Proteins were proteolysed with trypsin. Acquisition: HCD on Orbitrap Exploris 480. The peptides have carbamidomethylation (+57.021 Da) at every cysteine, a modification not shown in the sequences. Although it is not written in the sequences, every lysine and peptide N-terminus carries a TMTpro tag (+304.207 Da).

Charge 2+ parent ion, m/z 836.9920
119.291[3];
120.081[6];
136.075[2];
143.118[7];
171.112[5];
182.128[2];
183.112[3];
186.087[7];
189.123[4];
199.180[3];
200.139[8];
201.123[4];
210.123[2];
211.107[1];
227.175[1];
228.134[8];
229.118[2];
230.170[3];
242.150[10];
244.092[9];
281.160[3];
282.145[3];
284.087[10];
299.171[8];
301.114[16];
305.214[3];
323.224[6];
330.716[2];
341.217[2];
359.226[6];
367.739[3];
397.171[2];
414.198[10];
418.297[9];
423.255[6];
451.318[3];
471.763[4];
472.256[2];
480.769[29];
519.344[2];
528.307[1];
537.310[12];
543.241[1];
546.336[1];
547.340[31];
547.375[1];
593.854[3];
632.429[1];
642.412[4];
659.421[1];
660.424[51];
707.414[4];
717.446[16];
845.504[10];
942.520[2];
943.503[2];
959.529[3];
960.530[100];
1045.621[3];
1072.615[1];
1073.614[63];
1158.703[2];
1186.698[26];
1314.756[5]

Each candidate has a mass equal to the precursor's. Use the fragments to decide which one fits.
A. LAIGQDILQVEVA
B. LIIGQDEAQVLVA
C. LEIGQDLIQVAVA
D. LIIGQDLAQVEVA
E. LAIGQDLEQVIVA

C, i.e. LEIGQDLIQVAVA. Matches among the b and y ions: 2 for A, 3 for B, 11 for C, 2 for D and 2 for E.

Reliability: 99%
Peak labels: 960.530 -> b(6) | 1073.614 -> b(7) | 660.424 -> b(3) | 547.340 -> b(2) | 1186.698 -> b(8) | 717.446 -> b(4) | 301.114 -> internal GQD | 845.504 -> b(5) | 414.198 -> internal IGQD | 242.150 -> y(3)-H2O | 418.297 -> b(1) | 244.092 -> internal QD | 299.171 -> internal IGQ | 228.134 -> internal QV | 200.139 -> internal QV-CO | 186.087 -> internal GQ | 359.226 -> y(4) | 171.112 -> y(2)-H2O | 1314.756 -> b(9) | 642.412 -> b(3)-H2O | 189.123 -> y(2) | 201.123 -> internal DL-CO | 1045.621 -> a(7) | 305.214 -> intact tag | 199.180 -> internal LI-CO | 1158.703 -> a(8) | 229.118 -> internal DL | 341.217 -> y(4)-H2O | 942.520 -> b(6)-H2O | 943.503 -> b(6)-NH3 | 519.344 -> a(2) | 227.175 -> internal LI | 632.429 -> a(3)